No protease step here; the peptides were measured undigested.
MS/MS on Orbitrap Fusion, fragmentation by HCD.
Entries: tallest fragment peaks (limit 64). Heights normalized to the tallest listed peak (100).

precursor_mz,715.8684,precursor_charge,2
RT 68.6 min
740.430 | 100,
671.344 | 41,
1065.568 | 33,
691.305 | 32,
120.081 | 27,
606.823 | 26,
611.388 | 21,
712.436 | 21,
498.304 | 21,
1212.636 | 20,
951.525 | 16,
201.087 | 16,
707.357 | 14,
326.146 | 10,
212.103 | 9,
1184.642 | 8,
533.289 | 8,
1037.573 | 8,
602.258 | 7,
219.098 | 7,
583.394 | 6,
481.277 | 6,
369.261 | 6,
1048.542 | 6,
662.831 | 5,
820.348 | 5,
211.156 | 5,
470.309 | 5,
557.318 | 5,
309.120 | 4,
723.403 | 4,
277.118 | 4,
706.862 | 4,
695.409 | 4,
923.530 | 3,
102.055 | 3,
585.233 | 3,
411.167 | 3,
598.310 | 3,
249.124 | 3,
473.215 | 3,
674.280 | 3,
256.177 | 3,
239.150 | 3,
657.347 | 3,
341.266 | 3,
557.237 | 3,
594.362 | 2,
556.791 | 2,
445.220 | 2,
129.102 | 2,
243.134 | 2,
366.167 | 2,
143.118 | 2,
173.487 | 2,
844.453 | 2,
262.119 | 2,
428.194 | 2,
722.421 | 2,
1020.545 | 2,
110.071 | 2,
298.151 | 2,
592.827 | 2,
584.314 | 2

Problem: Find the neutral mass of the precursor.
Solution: With 1.00728 as the proton mass, (m/z − 1.00728) × 2 = 1429.722 Da.

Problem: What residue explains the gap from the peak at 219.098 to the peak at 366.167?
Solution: Observed difference: 147.069. Matching residue: phenylalanine (F). Residue mass: 147.068.

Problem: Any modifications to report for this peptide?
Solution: None.

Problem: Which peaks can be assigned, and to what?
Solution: 740.430 = b6; 671.344 = b11^2; 1065.568 = b9; 691.305 = y6; 120.081 = Imm-F; 606.823 = b10^2; 611.388 = b5; 712.436 = a6; 498.304 = b4; 1212.636 = b10; 951.525 = b8; 201.087 = y2-18; 707.357 = p-17^2; 326.146 = PNN internal; 212.103 = PN internal; 1184.642 = a10; 533.289 = b9^2; 1037.573 = a9; 602.258 = PNNFE internal; 219.098 = y2; 583.394 = a5; 481.277 = b4-17; 369.261 = b3; 1048.542 = b9-17; 662.831 = b11-17^2; 820.348 = y7; 470.309 = a4; 723.403 = b6-17; 277.118 = FE internal; 706.862 = p-18^2; 923.530 = a8; 102.055 = Imm-E; 598.310 = b10-17^2; 249.124 = FE-28 internal; 473.215 = PNNF internal; 674.280 = y6-17; 256.177 = b2; 239.150 = b2-17; 341.266 = a3; 594.362 = b5-17; 243.134 = LE internal; 366.167 = y3; 262.119 = NF internal; 722.421 = b6-18

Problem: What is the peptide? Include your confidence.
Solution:
#1 RVLELEPNNFEA	high, 99%